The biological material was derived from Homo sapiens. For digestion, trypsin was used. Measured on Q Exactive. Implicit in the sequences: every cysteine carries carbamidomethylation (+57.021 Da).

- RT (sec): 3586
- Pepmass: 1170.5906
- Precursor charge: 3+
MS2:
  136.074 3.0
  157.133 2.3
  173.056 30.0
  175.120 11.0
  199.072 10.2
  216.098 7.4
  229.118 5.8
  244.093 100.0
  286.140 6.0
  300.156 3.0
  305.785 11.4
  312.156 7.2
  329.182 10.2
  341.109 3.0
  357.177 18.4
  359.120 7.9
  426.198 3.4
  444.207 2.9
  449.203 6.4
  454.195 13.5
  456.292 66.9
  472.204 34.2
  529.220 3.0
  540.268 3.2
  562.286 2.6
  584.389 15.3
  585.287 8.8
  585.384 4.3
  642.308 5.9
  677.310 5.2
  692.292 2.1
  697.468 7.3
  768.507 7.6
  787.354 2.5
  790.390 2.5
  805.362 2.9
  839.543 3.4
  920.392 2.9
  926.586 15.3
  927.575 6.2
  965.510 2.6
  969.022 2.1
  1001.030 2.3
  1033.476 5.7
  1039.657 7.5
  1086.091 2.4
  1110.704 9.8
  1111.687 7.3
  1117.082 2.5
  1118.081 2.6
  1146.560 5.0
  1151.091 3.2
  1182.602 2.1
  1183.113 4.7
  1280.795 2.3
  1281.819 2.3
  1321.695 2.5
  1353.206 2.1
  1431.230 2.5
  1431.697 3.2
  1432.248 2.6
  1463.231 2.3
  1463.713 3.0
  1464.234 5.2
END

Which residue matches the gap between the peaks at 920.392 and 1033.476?
Observed 113.084, residue mass 113.084, matched to leucine or isoleucine (L/I).

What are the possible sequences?
DGAIDLGYDLLMTMAGM[+15.9949]SGGPM[+15.9949]GLAISAALKPALR, probability 0.95

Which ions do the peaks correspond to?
{"175.120": "y1", "456.292": "y4", "584.389": "y5", "697.468": "y6", "768.507": "y7", "839.543": "y8", "926.586": "y9", "1039.657": "y10", "1110.704": "y11", "1280.795": "y13", "965.510": "y20++", "1001.030": "y21++", "1117.082": "y23++", "1182.602": "y24++", "1353.206": "y27++", "1463.231": "y29++", "173.056": "b2", "244.093": "b3", "357.177": "b4", "472.204": "b5", "585.287": "b6", "642.308": "b7", "805.362": "b8", "920.392": "b9", "1033.476": "b10", "1146.560": "b11", "1431.230": "y29-CH4SO++", "454.195": "b5-H2O", "787.354": "b8-H2O", "216.098": "a3", "329.182": "a4", "444.207": "a5", "229.118": "internal-ID", "286.140": "internal-DLG", "300.156": "internal-AID", "449.203": "internal-DLGY", "136.074": "immonium Y", "1183.113": "y24++ iso1"}

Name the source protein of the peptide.
Apolipoprotein F (APOF, Q13790), residues 216 to 250.

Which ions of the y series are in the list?
y1, y4, y5, y6, y7, y8, y9, y10, y11, y13, y20, y21, y23, y24, y27 and y29.